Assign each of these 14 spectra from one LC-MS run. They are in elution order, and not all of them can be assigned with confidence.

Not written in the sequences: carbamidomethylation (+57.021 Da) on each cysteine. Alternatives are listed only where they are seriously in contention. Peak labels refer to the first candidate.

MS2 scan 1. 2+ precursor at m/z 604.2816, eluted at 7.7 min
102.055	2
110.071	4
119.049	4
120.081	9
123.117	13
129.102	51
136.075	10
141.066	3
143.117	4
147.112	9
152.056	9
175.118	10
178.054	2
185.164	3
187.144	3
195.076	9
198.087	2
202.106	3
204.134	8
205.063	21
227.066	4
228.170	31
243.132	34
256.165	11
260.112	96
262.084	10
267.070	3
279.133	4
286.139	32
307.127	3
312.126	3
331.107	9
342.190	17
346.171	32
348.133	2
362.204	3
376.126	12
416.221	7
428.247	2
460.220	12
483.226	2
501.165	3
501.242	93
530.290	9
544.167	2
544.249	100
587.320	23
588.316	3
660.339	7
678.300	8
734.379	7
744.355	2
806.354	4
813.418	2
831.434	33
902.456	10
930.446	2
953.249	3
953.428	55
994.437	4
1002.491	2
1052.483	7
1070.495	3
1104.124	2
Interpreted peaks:
- 147.112: y1
- 204.134: y2
- 362.204: y4
- 530.290: y6
- 587.320: y7
- 734.379: y8
- 831.434: y9
- 416.221: y9++
- 1002.491: y11
- 205.063: b2
- 262.084: b3
- 376.126: b4
- 129.102: y1-H2O
- 813.418: y9-H2O
- 141.066: b2-CH4SO
- 198.087: b3-CH4SO
- 348.133: a4
- 120.081: imm(F)
Putative peptide: M[+15.9949]GGNPFGPAGTGK at M+1 (prob. 0.99)
Formula: C51H79N15O17S | Matched intensity: 24% | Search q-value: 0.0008 | Protein match: Dynein heavy chain, cytoplasmic (dhcA, P34036) | Protein's organism: Dictyostelium discoideum

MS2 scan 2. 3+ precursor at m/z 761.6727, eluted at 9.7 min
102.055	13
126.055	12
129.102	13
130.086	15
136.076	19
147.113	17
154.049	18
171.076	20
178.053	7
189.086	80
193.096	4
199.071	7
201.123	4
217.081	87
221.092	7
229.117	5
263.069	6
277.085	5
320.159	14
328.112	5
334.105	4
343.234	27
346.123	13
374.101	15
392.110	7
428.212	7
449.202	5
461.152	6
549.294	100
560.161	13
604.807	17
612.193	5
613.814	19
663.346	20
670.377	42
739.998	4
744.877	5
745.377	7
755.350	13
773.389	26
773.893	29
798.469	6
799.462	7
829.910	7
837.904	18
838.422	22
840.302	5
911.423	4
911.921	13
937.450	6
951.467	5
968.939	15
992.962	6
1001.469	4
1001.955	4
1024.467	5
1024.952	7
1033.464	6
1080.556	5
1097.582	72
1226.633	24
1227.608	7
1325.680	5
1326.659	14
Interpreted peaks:
- 147.113: y1
- 343.234: y3
- 670.377: y6
- 798.469: y7
- 1097.582: y10
- 549.294: y10++
- 1226.633: y11
- 613.814: y11++
- 1325.680: y12
- 663.346: y12++
- 744.877: y13++
- 773.389: y14++
- 837.904: y15++
- 911.423: y16++
- 968.939: y17++
- 1033.464: y18++
- 217.081: b2
- 346.123: b3
- 461.152: b4
- 129.102: y1-H2O
- 130.086: y1-NH3
- 1080.556: y10-NH3
- 604.807: y11-H2O++
- 1001.469: y18-CH4SO++
- 1024.467: y18-H2O++
- 1024.952: y18-NH3++
- 199.071: b2-H2O
- 328.112: b3-H2O
- 189.086: a2
- 193.096: int GY-CO
- 201.123: int VE-CO
- 221.092: int GY
- 229.117: int VE
- 263.069: int DM[+15.9949]
- 277.085: int M[+15.9949]E
- 320.159: int GYV
- 334.105: int M[+15.9949]EG
- 374.101: int EDM[+15.9949]-H2O
- 392.110: int EDM[+15.9949]
- 428.212: int PSDK
- 449.202: int EGYV
- 102.055: imm(E)
- 136.076: imm(Y)
- 745.377: y13++ isotope
- 773.893: y14++ isotope
- 911.921: y16++ isotope
Putative peptide: SEEDM[+15.9949]EGYVEPSDKPTEPVK at M+1 (prob. 0.99)
Formula: C96H148N22O40S | Matched intensity: 83% | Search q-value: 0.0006 | Protein match: J domain-containing protein (dnajc13, Q54LZ3) | Protein's organism: Dictyostelium discoideum

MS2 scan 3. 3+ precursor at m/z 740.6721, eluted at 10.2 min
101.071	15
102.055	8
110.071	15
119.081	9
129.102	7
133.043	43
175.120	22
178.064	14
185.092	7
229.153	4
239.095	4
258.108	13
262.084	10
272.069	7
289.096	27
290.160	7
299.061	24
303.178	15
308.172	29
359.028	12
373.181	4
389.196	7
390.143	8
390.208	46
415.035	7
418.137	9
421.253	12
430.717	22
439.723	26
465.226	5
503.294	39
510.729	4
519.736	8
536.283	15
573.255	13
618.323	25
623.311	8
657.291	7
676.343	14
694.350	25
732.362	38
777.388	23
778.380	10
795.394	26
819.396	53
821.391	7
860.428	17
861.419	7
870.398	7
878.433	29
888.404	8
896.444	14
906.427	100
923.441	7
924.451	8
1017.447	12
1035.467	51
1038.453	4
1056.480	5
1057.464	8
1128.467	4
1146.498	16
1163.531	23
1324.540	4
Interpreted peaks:
- 175.120: y1
- 303.178: y2
- 390.208: y3
- 503.294: y4
- 618.323: y5
- 732.362: y6
- 819.396: y7
- 906.427: y8
- 1035.467: y9
- 1163.531: y10
- 308.172: b3
- 421.253: b4
- 536.283: b5
- 623.311: b6
- 694.350: b7
- 795.394: b8
- 896.444: b9
- 1056.480: b10
- 657.291: b12++
- 373.181: y3-NH3
- 888.404: y8-H2O
- 1017.447: y9-H2O
- 1146.498: y10-NH3
- 573.255: y10-H2O++
- 290.160: b3-H2O
- 676.343: b7-H2O
- 777.388: b8-H2O
- 389.196: b8-H2O++
- 878.433: b9-H2O
- 439.723: b9-H2O++
- 1038.453: b10-H2O
- 519.736: b10-H2O++
- 258.108: int QE
- 262.084: int TC
- 289.096: int CQ
- 390.143: int TCQ
- 418.137: int CQE
- 101.071: imm(Q)
- 102.055: imm(E)
- 110.071: imm(H)
- 133.043: imm(C(cam))
Putative peptide: GLHIDSATTCQESSNDLSQR at M+1 (prob. 0.99)
Formula: C87H143N29O37S | Matched intensity: 81% | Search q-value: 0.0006 | Protein match: Myosin-I heavy chain (myoI, Q9U1M8) | Protein's organism: Dictyostelium discoideum

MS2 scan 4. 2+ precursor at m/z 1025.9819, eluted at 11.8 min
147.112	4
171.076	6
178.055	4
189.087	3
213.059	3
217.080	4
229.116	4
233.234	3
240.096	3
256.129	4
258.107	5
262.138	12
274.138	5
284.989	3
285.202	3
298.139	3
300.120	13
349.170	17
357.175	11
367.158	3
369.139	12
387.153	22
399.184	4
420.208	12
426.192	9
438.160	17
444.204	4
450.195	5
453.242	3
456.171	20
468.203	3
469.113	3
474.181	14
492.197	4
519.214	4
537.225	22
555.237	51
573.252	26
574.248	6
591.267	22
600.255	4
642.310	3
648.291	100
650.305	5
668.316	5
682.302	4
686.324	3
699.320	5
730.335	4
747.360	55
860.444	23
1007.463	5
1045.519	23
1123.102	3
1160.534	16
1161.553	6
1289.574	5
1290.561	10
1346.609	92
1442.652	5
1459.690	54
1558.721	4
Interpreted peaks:
- 147.112: y1
- 262.138: y2
- 349.170: y3
- 420.208: y4
- 648.291: y7
- 747.360: y8
- 860.444: y9
- 1045.519: y11
- 1160.534: y12
- 1289.574: y13
- 1346.609: y14
- 217.080: b2
- 492.197: b5
- 591.267: b6
- 1459.690: b15
- 574.248: y6-NH3
- 730.335: y8-NH3
- 300.120: b3-H2O
- 387.153: b4-H2O
- 474.181: b5-H2O
- 573.252: b6-H2O
- 686.324: b7-H2O
- 1442.652: b15-NH3
- 189.087: a2
- 256.129: int SSV-H2O
- 274.138: int SSV
Putative peptide: ESTSSVIGEDGQIVGGNASDK at M+1 (prob. 0.99)
Formula: C82H136N24O37 | Matched intensity: 68% | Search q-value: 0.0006 | Protein match: Calcium-transporting ATPase (DDB_G0284605, Q54PE8) | Protein's organism: Dictyostelium discoideum

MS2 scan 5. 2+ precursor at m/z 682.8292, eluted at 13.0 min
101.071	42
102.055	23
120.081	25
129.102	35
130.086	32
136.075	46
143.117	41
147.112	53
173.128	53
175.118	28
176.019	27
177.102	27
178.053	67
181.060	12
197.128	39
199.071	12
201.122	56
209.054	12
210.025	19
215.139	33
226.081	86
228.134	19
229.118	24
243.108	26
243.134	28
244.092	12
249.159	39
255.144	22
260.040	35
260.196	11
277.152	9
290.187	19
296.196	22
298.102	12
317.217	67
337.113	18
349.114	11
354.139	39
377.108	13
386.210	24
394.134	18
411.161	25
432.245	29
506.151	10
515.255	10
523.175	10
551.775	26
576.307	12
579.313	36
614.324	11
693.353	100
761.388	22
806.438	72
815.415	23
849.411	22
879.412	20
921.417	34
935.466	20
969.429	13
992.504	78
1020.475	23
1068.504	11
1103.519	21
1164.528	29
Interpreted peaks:
- 147.112: y1
- 260.196: y2
- 317.217: y3
- 432.245: y4
- 579.313: y5
- 693.353: y6
- 806.438: y7
- 992.504: y9
- 244.092: b2
- 129.102: y1-H2O
- 130.086: y1-NH3
- 551.775: y10-H2O++
- 226.081: b2-H2O
- 354.139: b3-H2O
- 411.161: b4-H2O
- 102.055: a1
- 101.071: imm(Q)
- 120.081: imm(F)
Putative peptide: ENQGEINFDGLK at M+1 (prob. 0.99)
Formula: C58H90N16O22 | Matched intensity: 42% | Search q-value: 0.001 | Protein match: Probable lanosterol 14-alpha demethylase (cyp51, Q1ZXH9) | Protein's organism: Dictyostelium discoideum

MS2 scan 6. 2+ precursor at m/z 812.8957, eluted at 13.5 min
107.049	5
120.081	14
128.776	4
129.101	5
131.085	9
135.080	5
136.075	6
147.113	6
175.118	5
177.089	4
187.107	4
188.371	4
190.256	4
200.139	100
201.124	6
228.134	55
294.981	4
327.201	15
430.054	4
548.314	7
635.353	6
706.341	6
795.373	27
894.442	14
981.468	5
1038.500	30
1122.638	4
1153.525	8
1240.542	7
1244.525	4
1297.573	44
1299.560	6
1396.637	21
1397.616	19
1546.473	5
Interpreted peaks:
- 175.118: y1
- 548.314: y4
- 635.353: y5
- 795.373: y6
- 894.442: y7
- 981.468: y8
- 1038.500: y9
- 1153.525: y10
- 1240.542: y11
- 1297.573: y12
- 1396.637: y13
- 228.134: b2
- 327.201: b3
- 200.139: a2
- 187.107: int SV
- 136.075: imm(Y)
Putative peptide: NIVGSDGSVCSPYLR at M+1 (prob. 0.99)
Formula: C68H110N20O24S | Matched intensity: 75% | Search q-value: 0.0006 | Protein match: Formin-A (forA, Q54WH2) | Protein's organism: Dictyostelium discoideum

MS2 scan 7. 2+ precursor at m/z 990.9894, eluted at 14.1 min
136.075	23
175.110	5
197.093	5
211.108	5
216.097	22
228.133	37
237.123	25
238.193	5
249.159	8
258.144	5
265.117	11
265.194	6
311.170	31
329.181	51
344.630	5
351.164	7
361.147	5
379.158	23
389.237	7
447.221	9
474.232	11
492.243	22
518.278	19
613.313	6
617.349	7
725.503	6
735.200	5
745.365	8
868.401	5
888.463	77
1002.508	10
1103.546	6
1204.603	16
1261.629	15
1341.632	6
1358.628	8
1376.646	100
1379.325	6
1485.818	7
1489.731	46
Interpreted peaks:
- 389.237: y3
- 518.278: y4
- 617.349: y5
- 888.463: y8
- 1002.508: y9
- 1103.546: y10
- 1204.603: y11
- 1261.629: y12
- 1376.646: y13
- 1489.731: y14
- 745.365: y14++
- 228.133: b2
- 329.181: b3
- 492.243: b4
- 258.144: y2-H2O
- 1358.628: y13-H2O
- 211.108: b2-NH3
- 311.170: b3-H2O
- 474.232: b4-H2O
- 216.097: int NT
- 237.123: int TY-CO
- 265.117: int TY
- 361.147: int NTY-H2O
- 379.158: int NTY
- 613.313: int PSSVEL
- 136.075: imm(Y)
Putative peptide: INTYLN[+0.9840]GTTNPSSVELEK (prob. 0.90)
Formula: C85H137N21O33 | Precursor mass error: -2.3 ppm | Matched intensity: 87% | Protein match: Poly [ADP-ribose] polymerase (DDB_G0289141, Q54HY5) | Protein's organism: Dictyostelium discoideum

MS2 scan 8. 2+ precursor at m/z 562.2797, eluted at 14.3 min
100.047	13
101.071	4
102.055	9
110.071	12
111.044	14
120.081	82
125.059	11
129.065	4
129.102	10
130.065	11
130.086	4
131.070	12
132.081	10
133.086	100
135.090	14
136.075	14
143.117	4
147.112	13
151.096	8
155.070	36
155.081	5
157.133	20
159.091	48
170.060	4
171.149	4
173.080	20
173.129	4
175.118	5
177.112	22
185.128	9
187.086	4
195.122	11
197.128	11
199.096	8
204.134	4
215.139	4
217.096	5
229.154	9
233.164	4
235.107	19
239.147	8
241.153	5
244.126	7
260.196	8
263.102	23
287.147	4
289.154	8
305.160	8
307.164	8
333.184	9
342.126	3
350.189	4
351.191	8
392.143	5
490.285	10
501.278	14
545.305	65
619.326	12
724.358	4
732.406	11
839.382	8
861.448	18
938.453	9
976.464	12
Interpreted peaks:
- 147.112: y1
- 260.196: y2
- 490.285: y4
- 619.326: y5
- 732.406: y6
- 861.448: y7
- 976.464: y8
- 263.102: b2
- 392.143: b3
- 129.102: y1-H2O
- 130.086: y1-NH3
- 235.107: a2
- 102.055: imm(E)
- 120.081: imm(F)
Putative peptide: FDELESE[+14.0157]LK (prob. 0.85)
Formula: C50H78N10O19 | Precursor mass error: +0.3 ppm | Matched intensity: 27% | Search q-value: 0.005 | Protein match: Vacuolar proton translocating ATPase 100 kDa subunit (vatM, Q54E04) | Protein's organism: Dictyostelium discoideum

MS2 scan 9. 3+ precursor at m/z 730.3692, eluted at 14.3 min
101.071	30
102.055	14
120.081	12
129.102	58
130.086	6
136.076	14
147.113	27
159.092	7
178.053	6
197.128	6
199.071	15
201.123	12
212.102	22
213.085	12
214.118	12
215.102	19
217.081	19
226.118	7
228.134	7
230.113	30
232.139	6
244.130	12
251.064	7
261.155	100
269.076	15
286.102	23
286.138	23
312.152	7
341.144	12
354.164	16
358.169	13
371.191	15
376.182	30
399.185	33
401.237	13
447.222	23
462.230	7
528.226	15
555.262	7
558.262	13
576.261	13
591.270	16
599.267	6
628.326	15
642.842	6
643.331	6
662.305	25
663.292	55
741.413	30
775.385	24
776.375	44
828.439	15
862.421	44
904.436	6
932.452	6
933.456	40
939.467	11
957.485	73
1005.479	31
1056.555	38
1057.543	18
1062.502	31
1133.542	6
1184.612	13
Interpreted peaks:
- 147.113: y1
- 261.155: y2
- 376.182: y3
- 447.222: y4
- 576.261: y5
- 663.292: y6
- 776.375: y7
- 904.436: y8
- 1005.479: y9
- 1133.542: y10
- 628.326: b5
- 741.413: b6
- 828.439: b7
- 957.485: b8
- 1056.555: b9
- 1184.612: b10
- 643.331: b11++
- 129.102: y1-H2O
- 130.086: y1-NH3
- 244.130: y2-NH3
- 358.169: y3-H2O
- 939.467: b8-H2O
- 199.071: int SE-H2O
- 201.123: int LS
- 212.102: int QT-H2O
- 217.081: int SE
- 228.134: int VQ
- 230.113: int QT
- 371.191: int LEQ
- 101.071: imm(Q)
- 102.055: imm(E)
Putative peptide: KLEQELSEVQTQLSEAN[+0.9840]NK (prob. 0.98)
Formula: C91H153N25O37 | Precursor mass error: -0.1 ppm | Matched intensity: 61% | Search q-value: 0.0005 | Protein match: Myosin-2 heavy chain (mhcA, P08799) | Protein's organism: Dictyostelium discoideum

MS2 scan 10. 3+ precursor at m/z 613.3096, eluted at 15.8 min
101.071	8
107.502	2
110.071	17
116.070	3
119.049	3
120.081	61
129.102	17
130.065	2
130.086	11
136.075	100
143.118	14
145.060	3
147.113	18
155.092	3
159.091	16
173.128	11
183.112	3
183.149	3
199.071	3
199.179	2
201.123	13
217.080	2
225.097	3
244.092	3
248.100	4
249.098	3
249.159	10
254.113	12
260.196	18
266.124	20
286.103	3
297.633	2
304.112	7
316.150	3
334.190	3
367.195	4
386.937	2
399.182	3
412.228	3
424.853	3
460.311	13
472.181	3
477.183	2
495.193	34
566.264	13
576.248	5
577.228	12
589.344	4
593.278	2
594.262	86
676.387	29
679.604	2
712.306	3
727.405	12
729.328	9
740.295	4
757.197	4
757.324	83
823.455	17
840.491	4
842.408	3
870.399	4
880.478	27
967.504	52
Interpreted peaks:
- 147.113: y1
- 260.196: y2
- 460.311: y4
- 676.387: y6
- 823.455: y7
- 412.228: y7++
- 880.478: y8
- 967.504: y9
- 266.124: b2
- 495.193: b4
- 248.100: b4++
- 594.262: b5
- 297.633: b5++
- 757.324: b6
- 870.399: b7
- 129.102: y1-H2O
- 130.086: y1-NH3
- 249.098: b2-NH3
- 477.183: b4-H2O
- 576.248: b5-H2O
- 577.228: b5-NH3
- 740.295: b6-NH3
- 566.264: a5
- 729.328: a6
- 842.408: a7
- 145.060: int SG
- 173.128: int IS-CO
- 183.112: int IS-H2O
- 199.071: int SE-H2O
- 201.123: int IS
- 217.080: int SE
- 286.103: int SES-H2O
- 304.112: int SES
- 101.071: imm(Q)
- 110.071: imm(H)
- 120.081: imm(F)
- 136.075: imm(Y)
Putative peptide: HQNDVYISGFSESILK at M+1 (prob. 0.99)
Formula: C82H125N21O27 | Matched intensity: 85% | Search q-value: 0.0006 | Protein match: WD40 repeat-containing protein (DDB_G0293070, Q54CB5) | Protein's organism: Dictyostelium discoideum

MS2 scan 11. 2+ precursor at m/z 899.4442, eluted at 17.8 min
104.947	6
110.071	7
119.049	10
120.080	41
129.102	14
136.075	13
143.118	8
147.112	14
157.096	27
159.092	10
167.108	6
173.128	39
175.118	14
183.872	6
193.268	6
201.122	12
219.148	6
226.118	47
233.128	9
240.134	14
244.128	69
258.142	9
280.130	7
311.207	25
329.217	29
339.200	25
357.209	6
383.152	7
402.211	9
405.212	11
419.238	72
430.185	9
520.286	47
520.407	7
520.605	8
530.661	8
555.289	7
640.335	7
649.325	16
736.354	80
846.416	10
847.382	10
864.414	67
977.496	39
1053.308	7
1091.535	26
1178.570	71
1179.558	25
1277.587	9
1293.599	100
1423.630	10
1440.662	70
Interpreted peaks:
- 175.118: y1
- 419.238: y3
- 520.286: y4
- 649.325: y5
- 736.354: y6
- 864.414: y7
- 977.496: y8
- 1091.535: y9
- 1178.570: y10
- 1293.599: y11
- 1440.662: y12
- 157.096: b2
- 244.128: b3
- 357.209: b4
- 1277.587: b12
- 402.211: y3-NH3
- 846.416: y7-H2O
- 847.382: y7-NH3
- 1423.630: y12-NH3
- 226.118: b3-H2O
- 339.200: b4-H2O
- 129.102: a2
- 329.217: a4
- 173.128: int SL-CO
- 201.122: int SL
- 240.134: int GSL-H2O
- 258.142: int GSL
- 405.212: int GSLF
- 120.080: imm(F)
Putative peptide: VGSLFDSNLQSETPFR at M+1 (prob. 0.99)
Formula: C79H121N21O27 | Matched intensity: 82% | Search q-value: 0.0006 | Protein match: FK506-binding protein 5 (fkbp5, Q54G21) | Protein's organism: Dictyostelium discoideum

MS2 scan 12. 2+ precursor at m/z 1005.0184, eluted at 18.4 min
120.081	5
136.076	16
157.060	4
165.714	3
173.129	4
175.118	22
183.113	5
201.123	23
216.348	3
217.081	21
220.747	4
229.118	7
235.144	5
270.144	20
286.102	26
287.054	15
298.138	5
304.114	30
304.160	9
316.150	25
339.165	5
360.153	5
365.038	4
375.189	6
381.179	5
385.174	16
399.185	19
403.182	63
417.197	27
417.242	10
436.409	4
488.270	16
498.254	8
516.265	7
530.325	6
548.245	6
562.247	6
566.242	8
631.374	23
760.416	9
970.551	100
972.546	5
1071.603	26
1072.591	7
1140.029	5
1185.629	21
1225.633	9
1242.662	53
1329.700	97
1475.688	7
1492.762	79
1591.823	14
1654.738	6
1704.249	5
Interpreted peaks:
- 175.118: y1
- 304.160: y2
- 417.242: y3
- 530.325: y4
- 631.374: y5
- 760.416: y6
- 970.551: y8
- 1071.603: y9
- 1185.629: y10
- 1242.662: y11
- 1329.700: y12
- 1492.762: y13
- 1591.823: y14
- 201.123: b2
- 417.197: b4
- 516.265: b5
- 1225.633: y11-NH3
- 183.113: b2-H2O
- 270.144: b3-H2O
- 399.185: b4-H2O
- 498.254: b5-H2O
- 173.129: a2
- 488.270: a5
- 217.081: int SE
- 229.118: int EV
- 286.102: int SSE-H2O
- 298.138: int SEV-H2O
- 304.114: int SSE
- 316.150: int SEV
- 403.182: int SSEV
- 136.076: imm(Y)
Putative peptide: ISSEVYSGNTPLETLIER at M+1 (prob. 0.99)
Formula: C87H142N22O32 | Matched intensity: 85% | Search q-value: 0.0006

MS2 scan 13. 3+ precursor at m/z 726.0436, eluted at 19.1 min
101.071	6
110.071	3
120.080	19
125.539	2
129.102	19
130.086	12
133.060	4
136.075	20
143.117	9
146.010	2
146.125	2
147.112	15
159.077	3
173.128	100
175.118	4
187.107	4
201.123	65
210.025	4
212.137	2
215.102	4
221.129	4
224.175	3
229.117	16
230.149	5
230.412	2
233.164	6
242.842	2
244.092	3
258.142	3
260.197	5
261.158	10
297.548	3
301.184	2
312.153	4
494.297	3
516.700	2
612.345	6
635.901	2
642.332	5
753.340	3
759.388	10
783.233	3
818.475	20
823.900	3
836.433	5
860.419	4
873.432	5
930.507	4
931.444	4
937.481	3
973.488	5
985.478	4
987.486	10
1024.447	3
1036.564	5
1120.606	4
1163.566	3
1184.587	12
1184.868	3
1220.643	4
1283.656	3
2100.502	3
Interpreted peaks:
- 147.112: y1
- 260.197: y2
- 212.137: y3++
- 494.297: y4
- 818.475: y8
- 1184.587: y11
- 1283.656: y12
- 642.332: y12++
- 759.388: y14++
- 823.900: y15++
- 873.432: y16++
- 987.486: y18++
- 201.123: b2
- 129.102: y1-H2O
- 130.086: y1-NH3
- 173.128: a2
- 187.107: int DV-CO
- 215.102: int DV
- 229.117: int LD
- 110.071: imm(H)
- 120.080: imm(F)
- 136.075: imm(Y)
Putative peptide: TVLDVESFVNDHPGGLAYIK at M+2 (prob. 0.99)
Formula: C99H152N24O31 | Matched intensity: 70% | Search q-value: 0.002 | Protein match: Delta 9 fatty acid desaturase (DDB_G0273105, Q556T4) | Protein's organism: Dictyostelium discoideum

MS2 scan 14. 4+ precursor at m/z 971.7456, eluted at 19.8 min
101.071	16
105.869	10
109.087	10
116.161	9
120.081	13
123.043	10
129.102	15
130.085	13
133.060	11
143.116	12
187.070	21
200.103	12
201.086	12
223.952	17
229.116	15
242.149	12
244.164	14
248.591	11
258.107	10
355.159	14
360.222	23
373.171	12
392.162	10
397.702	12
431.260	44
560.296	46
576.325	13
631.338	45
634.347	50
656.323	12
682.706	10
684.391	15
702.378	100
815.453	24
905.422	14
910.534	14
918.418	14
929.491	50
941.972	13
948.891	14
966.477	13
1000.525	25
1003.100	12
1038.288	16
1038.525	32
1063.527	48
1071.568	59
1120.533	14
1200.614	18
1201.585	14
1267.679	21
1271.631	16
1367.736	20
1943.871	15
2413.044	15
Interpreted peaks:
- 360.222: y3
- 431.260: y4
- 560.296: y5
- 631.338: y6
- 702.378: y7
- 815.453: y8
- 929.491: y9
- 1000.525: y10
- 1071.568: y11
- 1200.614: y12
- 1271.631: y13
- 910.534: b8
- 1267.679: b12
- 634.347: b12++
- 129.102: y1-H2O
- 130.085: y1-NH3
- 1063.527: y22-NH3++
- 200.103: int QA
- 201.086: int AE
- 229.116: int DL
- 242.149: int LQ
- 101.071: imm(Q)
Putative peptide: KDLLQLQAQSAAVESTGQATAEAQATAEAANIAAEANVK at M+1 (prob. 0.75); or KDLLQLQAQSAAVESTGQATAEAQ[+0.9840]ATAEAANIAAEANVK (prob. 0.05); or KDLLQLQAQSAAVESTGQ[+0.9840]ATAEAQATAEAANIAAEANVK (prob. 0.05)
Protein match: Major vault protein alpha (mvpA, P34118) | Protein's organism: Dictyostelium discoideum

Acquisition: The study's record names Dictyostelium discoideum and Salmonella enterica subsp. enterica serovar Typhimurium str. 14028S. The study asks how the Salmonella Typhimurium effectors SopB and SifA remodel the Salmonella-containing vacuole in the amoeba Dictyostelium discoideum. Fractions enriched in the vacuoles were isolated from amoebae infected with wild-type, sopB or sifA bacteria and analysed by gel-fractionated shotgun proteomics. Recorded for this sample: fraction: gel slice 2. Digested with trypsin. Recorded with HCD fragmentation (instrument: Q Exactive).